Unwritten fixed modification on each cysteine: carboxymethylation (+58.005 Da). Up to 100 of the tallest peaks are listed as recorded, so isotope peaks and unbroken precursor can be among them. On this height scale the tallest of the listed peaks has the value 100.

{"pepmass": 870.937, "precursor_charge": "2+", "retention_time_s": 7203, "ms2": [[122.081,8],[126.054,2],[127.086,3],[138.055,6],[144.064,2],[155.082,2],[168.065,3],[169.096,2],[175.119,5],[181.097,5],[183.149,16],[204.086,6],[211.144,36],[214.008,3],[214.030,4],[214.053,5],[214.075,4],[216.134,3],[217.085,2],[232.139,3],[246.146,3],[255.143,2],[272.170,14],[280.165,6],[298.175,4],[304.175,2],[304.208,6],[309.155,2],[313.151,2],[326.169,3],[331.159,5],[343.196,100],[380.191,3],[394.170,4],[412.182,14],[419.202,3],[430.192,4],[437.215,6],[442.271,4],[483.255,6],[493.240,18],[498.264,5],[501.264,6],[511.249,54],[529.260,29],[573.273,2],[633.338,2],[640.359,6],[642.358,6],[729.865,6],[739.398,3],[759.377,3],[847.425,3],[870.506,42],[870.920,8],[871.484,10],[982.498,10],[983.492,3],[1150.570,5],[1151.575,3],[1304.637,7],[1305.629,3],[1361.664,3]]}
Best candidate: GPAGPGPGPAPGTGTAPEPR
Confidence: good, 90%
Alternatives: none close
Molecular formula: C75H117N23O25; Monoisotopic mass: 1739.8591 Da; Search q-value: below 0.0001; Protein's organism: Callithrix jacchus; Order not shown by the fragments: G1-P2, A3-G4, P7-G8, P9-A10, P11-A16, P17-E18
Fragment assignments: 127.086 (a(2)) | 155.082 (b(2)) | 175.119 (y(1)) | 255.143 (y(2)-NH3) | 272.170 (y(2)) | 380.191 (b(5)) | 419.202 (b(6)-H2O) | 437.215 (b(6)) | 498.264 (y(4)) | 573.273 (b(8)-H2O) | 729.865 (y(16)^2+) | 759.377 (b(10)) | 982.498 (y(10)) | 1150.570 (y(12)) | 1151.575 (y(12) iso1) | 1304.637 (y(14)) | 1361.664 (y(15))

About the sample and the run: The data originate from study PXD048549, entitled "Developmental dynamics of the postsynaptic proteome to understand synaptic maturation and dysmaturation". Organisms in this study: Callithrix jacchus and Mus musculus. Digested with trypsin. Recorded with HCD fragmentation (instrument: Q Exactive HF-X).